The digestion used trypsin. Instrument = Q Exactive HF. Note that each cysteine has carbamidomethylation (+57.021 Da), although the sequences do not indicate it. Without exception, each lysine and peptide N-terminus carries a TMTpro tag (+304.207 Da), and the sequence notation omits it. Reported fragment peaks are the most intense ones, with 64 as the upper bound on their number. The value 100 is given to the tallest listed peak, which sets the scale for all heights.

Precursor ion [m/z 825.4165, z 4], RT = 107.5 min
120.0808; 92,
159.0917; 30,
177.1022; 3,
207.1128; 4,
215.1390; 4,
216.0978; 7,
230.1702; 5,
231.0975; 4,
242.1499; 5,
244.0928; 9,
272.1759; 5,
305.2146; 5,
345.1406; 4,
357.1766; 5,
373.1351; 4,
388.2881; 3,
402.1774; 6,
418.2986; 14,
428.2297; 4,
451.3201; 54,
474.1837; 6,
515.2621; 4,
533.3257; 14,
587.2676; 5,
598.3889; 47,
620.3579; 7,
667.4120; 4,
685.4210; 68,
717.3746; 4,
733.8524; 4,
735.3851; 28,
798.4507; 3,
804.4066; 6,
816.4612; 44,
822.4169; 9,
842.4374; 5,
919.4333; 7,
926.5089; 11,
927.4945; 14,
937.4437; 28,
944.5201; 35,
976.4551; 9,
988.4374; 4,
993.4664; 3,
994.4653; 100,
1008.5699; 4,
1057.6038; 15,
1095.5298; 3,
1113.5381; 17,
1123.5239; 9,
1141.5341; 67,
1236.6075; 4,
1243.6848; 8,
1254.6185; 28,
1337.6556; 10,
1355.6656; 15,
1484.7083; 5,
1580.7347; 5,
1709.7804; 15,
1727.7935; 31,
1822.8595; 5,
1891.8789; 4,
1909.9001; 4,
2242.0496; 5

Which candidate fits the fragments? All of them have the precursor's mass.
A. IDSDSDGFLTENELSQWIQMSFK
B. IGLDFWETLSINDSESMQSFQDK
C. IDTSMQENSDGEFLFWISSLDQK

IDSDSDGFLTENELSQWIQMSFK, choice A. b and y ions matched in the spectrum: 20 for A, 2 for B and 3 for C.

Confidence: 99%
Annotated peaks: 120.0808 imm. F; 159.0917 imm. W; 215.1390 int(LT); 216.0978 int(SQ); 231.0975 int(TE); 242.1499 int(IQ); 244.0928 int(EN); 305.2146 cleaved tag; 345.1406 int(TEN); 357.1766 int(NEL); 373.1351 int(ENE); 402.1774 int(SQW); 418.2986 b1; 428.2297 int(QWI); 451.3201 y1; 474.1837 int(TENE); 515.2621 int(LSQW); 533.3257 b2; 598.3889 y2; 620.3579 b3; 667.4120 y3-18; 685.4210 y3; 717.3746 b4-18; 735.3851 b4; 798.4507 y4-18; 804.4066 b5-18; 816.4612 y4; 822.4169 b5; 842.4374 y11-17^2+; 919.4333 b6-18; 926.5089 y5-18; 927.4945 y5-17; 937.4437 b6; 944.5201 y5; 976.4551 b7-18; 994.4653 b7; 1057.6038 y6; 1113.5381 a8; 1123.5239 b8-18; 1141.5341 b8; 1236.6075 b9-18; 1243.6848 y7; 1254.6185 b9; 1337.6556 b10-18; 1355.6656 b10; 1484.7083 b11; 1580.7347 b12-18; 1709.7804 b13-18; 1727.7935 b13; 1822.8595 b14-18; 1909.9001 b15-18; 2242.0496 b17